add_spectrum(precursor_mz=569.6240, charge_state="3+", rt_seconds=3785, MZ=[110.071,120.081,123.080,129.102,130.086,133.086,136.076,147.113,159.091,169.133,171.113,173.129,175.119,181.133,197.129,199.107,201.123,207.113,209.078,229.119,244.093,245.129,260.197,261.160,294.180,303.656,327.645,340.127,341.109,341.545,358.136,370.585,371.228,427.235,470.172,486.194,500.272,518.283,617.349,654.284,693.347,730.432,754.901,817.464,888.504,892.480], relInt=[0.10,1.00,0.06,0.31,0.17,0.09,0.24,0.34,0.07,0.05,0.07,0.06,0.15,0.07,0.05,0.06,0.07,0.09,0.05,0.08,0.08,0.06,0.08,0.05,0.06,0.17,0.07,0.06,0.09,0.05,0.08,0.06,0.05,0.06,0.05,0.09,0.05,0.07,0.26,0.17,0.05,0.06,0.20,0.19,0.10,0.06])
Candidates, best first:
1) QNDQVSFASLVEELK (very strong, 99%)
Mods: none; Elemental formula: C74H119N19O27; Calculated mass: 1705.8523 Da; Precursor mass error: -1.2 ppm; From protein: Kinectin (KTN1, Q86UP2); Protein positions: 786-800; Protein's organism: Homo sapiens; Observed mass: 1705.850 Da
Ion assignments:
120.08 imm(F)
147.11 y1
129.10 y1-H2O
617.35 y5
817.46 y7
654.28 b6-H2O
130.09 y1-NH3
888.50 y8
341.11 b3-NH3
486.19 b4
260.20 y2
358.14 b3
244.09 internal DQ
229.12 internal VE
518.28 y4
201.12 internal SL
340.13 b3-H2O
173.13 internal SL-CO
730.43 y6
371.23 y3-H2O
500.27 y4-H2O

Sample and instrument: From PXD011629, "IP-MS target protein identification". Experimental condition: material: SDS-PAGE gel band of immunoprecipitate; treatment: immunoprecipitation with monoclonal antibody; extract: antibody pull-down, in-gel digest. Proteolytic enzyme: trypsin. How were the ions fragmented? By HCD.